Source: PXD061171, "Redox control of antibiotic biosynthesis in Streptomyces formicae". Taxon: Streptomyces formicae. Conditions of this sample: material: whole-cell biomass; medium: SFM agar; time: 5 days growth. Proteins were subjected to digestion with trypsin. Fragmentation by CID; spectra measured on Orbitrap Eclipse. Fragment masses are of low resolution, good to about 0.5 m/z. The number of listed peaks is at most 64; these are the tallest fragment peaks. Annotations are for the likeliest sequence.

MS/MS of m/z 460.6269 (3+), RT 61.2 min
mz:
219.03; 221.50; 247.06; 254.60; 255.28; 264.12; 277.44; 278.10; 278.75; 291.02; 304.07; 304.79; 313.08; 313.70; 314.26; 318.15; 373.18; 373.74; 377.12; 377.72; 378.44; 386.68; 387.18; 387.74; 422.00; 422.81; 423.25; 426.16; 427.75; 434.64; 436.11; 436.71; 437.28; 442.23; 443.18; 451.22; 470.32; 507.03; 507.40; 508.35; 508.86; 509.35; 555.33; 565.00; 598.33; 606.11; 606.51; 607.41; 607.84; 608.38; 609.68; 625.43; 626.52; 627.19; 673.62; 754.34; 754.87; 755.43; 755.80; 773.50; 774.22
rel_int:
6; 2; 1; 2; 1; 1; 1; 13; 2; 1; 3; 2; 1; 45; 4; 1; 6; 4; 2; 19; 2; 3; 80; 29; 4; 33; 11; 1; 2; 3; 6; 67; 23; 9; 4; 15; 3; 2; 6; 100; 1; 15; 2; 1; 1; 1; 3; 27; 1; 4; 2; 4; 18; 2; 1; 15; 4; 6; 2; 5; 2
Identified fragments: 451.22 y1 +K[TMTpro], 508.35 y2 +G, 607.41 y3 +V, 754.34 y4 +F, 377.72 y4²⁺, 442.23 b1 +[TMTpro]-H, 278.10 b2²⁺ +L, 626.52 b3 +A, 313.70 b3²⁺, 773.50 b4 +F, 387.18 b4²⁺, 436.71 b5²⁺ +V
Call: [TMTpro]-HLAFVGK[TMTpro] (confidence 99%)
PTMs: a TMTpro tag on the N-terminus and a TMTpro tag on K7
Chemical formula: C53[13C]14H108N12[15N]4O14
Mass error: +0.5 ppm
Share of listed intensity explained: 65%
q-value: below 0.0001
From protein: Probable cytosol aminopeptidase (pepA, A0A291Q6F0)
Protein positions: 271-277
Precursor neutral mass: 1378.859 Da